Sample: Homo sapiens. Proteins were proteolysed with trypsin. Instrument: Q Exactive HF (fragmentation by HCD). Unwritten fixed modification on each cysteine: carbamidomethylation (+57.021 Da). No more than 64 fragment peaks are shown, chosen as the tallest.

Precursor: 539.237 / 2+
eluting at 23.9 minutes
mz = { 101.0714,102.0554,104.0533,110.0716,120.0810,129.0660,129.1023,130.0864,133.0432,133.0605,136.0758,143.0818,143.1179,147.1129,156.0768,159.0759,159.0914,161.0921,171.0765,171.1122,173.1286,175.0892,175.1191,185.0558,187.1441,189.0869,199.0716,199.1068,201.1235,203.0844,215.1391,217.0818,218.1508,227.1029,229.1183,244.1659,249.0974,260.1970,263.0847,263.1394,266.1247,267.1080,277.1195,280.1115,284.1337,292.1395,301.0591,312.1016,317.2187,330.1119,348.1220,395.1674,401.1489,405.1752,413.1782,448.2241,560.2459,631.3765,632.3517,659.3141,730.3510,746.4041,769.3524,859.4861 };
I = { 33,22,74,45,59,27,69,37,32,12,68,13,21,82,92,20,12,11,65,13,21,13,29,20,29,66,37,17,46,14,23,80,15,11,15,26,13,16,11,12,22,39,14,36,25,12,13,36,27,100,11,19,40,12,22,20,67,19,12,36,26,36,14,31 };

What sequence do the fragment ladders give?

Precursor m/z = 539.237, charge = 2+, neutral mass = 1076.459 Da.

y ions, from the C-terminus, starting at water plus a proton (19.018):
y1 156.0768: +137.0590 = H
y2 284.1337: +128.0569 = Q
y3 413.1782: +129.0445 = E
y4 560.2459: +147.0677 = F
y5 659.3141: +99.0682 = V
y6 730.3510: +71.0369 = A
Intact peptide (MH+) less the final y ion: 347.12 = an unassigned stretch

b series, reading in from the N-terminus, initial value a proton (1.007):
b2 217.0818: +216.0745 = a gap that fits D + T, or E + S (order open)
b3 348.1220: +131.0402 = M

What the steps support is <gap 216.0745>MAVFEQH; they leave the rest open.

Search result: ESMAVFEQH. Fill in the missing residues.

Gap 216.0745 -> ES (216.075)
The peptide's calculated mass is 1076.460 Da.

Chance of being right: 99%
Peak labels: y1 156.0768; y2 284.1337; y3 413.1782; y4 560.2459; y5 659.3141; y6 730.3510; b2 217.0818; b3 348.1220; y2-18 266.1247; y2-17 267.1080; y3-18 395.1674; b2-18 199.0716; b3-18 330.1119; b4-18 401.1489; a1 102.0554; a2 189.0869; internal AV-28 143.1179; internal AV 171.1122; internal MA-28 175.0892; internal MA 203.0844; internal FE 277.1195; internal FEQ 405.1752; immonium Q 101.0714; immonium M 104.0533; immonium H 110.0716; immonium F 120.0810